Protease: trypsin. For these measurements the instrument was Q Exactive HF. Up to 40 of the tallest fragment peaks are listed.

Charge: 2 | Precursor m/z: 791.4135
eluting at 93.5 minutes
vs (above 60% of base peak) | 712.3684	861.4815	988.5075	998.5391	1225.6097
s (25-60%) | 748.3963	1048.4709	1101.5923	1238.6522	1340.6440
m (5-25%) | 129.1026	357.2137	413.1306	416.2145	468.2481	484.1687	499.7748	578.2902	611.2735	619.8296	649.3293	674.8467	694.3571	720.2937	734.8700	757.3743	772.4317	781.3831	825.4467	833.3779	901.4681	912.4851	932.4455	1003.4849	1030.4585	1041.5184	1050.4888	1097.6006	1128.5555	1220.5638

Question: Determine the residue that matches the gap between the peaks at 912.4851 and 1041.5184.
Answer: The spacing of 129.0333 matches glutamate (E), whose residue mass is 129.0426.

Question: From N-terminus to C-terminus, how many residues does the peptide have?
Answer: It has 14 residues.

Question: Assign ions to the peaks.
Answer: y4 = 468.2481; y6 +PF = 712.3684; y7 +L = 825.4467; y8 +S = 912.4851; y9 +E = 1041.5184; y10 +S = 1128.5555; y11 +P = 1225.6097; y12 +D = 1340.6440; y13(2+) +K = 734.8700; b3 +IKD = 357.2137; b7 = 757.3743; y1-H2O = 129.1026; y6-H2O = 694.3571

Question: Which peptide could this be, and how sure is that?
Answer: IKDPSESLPFYTGK (99%)

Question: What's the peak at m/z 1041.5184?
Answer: The ion y9 accounts for m/z 1041.5184: the last 9 residues (ESLPFYTGK), charge 1+.

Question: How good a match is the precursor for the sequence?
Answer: The computed m/z is 791.4116; the error is therefore +2.4 ppm.

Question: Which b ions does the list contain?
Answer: b3 and b7.

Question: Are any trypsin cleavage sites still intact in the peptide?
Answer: It contains 1, located after K2.